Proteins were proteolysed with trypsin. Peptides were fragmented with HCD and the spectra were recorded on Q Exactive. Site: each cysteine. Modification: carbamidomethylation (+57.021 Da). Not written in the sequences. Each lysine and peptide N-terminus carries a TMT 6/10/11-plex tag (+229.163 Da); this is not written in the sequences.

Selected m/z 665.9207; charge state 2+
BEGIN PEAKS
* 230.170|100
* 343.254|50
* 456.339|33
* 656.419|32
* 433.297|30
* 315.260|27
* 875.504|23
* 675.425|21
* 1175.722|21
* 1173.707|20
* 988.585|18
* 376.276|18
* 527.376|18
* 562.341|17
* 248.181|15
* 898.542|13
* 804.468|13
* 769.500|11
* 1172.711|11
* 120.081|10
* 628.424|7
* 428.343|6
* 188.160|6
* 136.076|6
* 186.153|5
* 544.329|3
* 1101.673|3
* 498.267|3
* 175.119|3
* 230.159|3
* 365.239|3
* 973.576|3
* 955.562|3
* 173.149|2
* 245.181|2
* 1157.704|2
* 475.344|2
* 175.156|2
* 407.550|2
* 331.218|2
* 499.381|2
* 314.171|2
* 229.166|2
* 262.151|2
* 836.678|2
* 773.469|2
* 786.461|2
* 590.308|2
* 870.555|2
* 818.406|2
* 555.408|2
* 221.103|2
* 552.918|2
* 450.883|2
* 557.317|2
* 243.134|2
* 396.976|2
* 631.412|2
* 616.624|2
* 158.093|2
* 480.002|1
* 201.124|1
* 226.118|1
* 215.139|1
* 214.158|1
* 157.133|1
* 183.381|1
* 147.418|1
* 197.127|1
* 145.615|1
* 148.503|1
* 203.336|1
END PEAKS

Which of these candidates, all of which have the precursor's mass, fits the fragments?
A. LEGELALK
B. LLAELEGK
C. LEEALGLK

B, that is, LLAELEGK. b and y ion matches: 4 for A, 14 for B and 4 for C.

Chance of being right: 99%
Ion assignments: [(215.139, "internal EL-CO"), (230.170, "whole tag"), (243.134, "internal EL"), (314.171, "internal LAE"), (315.260, "a1"), (343.254, "b1"), (376.276, "y1"), (428.343, "a2"), (433.297, "y2"), (456.339, "b2"), (499.381, "a3"), (527.376, "b3"), (544.329, "y3-H2O"), (562.341, "y3"), (628.424, "a4"), (656.419, "b4"), (675.425, "y4"), (769.500, "b5"), (786.461, "y5-H2O"), (804.468, "y5"), (870.555, "a6"), (875.504, "y6"), (898.542, "b6"), (955.562, "b7"), (988.585, "y7")]